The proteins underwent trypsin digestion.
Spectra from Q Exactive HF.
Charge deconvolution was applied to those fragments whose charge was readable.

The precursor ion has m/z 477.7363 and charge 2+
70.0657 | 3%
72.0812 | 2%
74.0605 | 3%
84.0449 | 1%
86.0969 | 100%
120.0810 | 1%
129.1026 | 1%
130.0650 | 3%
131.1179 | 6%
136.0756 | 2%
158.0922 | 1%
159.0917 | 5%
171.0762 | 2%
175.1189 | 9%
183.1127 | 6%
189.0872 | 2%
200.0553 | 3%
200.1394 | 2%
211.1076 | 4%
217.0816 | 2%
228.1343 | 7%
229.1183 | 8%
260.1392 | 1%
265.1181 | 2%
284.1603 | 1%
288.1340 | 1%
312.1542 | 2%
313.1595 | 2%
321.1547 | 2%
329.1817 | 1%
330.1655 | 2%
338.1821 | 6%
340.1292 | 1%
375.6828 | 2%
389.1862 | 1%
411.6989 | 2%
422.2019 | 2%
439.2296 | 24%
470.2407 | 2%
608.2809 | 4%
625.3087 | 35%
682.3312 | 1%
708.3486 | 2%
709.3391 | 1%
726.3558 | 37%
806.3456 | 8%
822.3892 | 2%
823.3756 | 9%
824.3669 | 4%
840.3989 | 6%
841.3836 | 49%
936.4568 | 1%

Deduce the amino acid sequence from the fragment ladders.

The precursor appears at m/z 477.7363 with charge 2+; its neutral mass is 953.458 Da.

y-ion ladder, read starting at the C-terminus, from H2O plus a proton (19.018):
y1 175.1189: +156.1011 = R
y2 338.1821: +163.0632 = Y
y3 439.2296: +101.0475 = T
y4 625.3087: +186.0791 = W
y5 726.3558: +101.0471 = T
y6 841.3836: +115.0278 = perhaps D
Going from the last y ion to the whole peptide (MH+): 113.08 = L/I

b-ion series, N-terminus onward, starting at 1.007 (a proton):
b2 229.1183: +228.1110 = possibly D + L/I, or E + V, or M + P
b3 330.1655: +101.0472 = T

That gives L{115.0278}TWTYR; these steps do not settle the rest. Any L could be I.

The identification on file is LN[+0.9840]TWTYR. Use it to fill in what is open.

115.0278: N[+0.9840], 115.027 by calculation
Total: 953.461 Da calculated, 953.458 Da from the precursor.

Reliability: fairly high
Annotation: 175.1189 y1+, 338.1821 y2+, 439.2296 y3+, 625.3087 y4+, 313.1595 y4++, 726.3558 y5+, 841.3836 y6+, 229.1183 b2+, 330.1655 b3+, 158.0922 y1-NH3+, 321.1547 y2-NH3+, 422.2019 y3-NH3+, 608.2809 y4-NH3+, 708.3486 y5-H2O+, 823.3756 y6-H2O+, 211.1076 b2-H2O+, 312.1542 b3-H2O+, 189.0872 internal-N[+0.9840]T-CO, 217.0816 internal-N[+0.9840]T, 260.1392 internal-TW-CO, 265.1181 internal-TY, 288.1340 internal-TW, 74.0605 imm(T), 86.0969 imm(L/I), 136.0756 imm(Y), 159.0917 imm(W)